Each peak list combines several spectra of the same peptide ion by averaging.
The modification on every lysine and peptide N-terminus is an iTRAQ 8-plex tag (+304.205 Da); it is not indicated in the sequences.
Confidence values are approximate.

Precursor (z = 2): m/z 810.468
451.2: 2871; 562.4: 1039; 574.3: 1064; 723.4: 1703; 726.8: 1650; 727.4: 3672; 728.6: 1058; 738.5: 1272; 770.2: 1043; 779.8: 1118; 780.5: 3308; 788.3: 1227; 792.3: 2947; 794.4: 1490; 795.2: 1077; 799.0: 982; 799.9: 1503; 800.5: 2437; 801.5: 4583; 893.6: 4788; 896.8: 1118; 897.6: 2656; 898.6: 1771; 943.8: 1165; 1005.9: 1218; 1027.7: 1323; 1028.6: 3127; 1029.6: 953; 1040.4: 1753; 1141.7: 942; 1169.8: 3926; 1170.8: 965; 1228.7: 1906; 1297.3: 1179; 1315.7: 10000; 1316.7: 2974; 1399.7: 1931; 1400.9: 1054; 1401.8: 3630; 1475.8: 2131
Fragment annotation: y3 +FEK = 727.4, y5 +GI = 897.6, y6 +M = 1028.6, y7 +L = 1141.7, y8 +S = 1228.7, b4 = 723.4, b5 +G = 780.5, b6 +I = 893.6, b8 +FE = 1169.8, b3-H2O = 574.3, y1 or a2 = 451.2, y2-H2O or y7-H2O++ = 562.4, precursor-H2O++ = 801.5, y3 isotope = 728.6, y5 isotope = 898.6, y6 isotope = 1029.6, b8 isotope = 1170.8
Hits:
1) SSLMGIFEK (confidence 99%)
Mods: only the fixed ones; Theoretical neutral mass: 1618.9214 Da; Explained intensity: 47%; Bonds covered: 7 of 8

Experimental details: In terms of species, the sample is from Arabidopsis thaliana. Fragmentation: CID. Fragment m/z values are accurate only to about 0.5.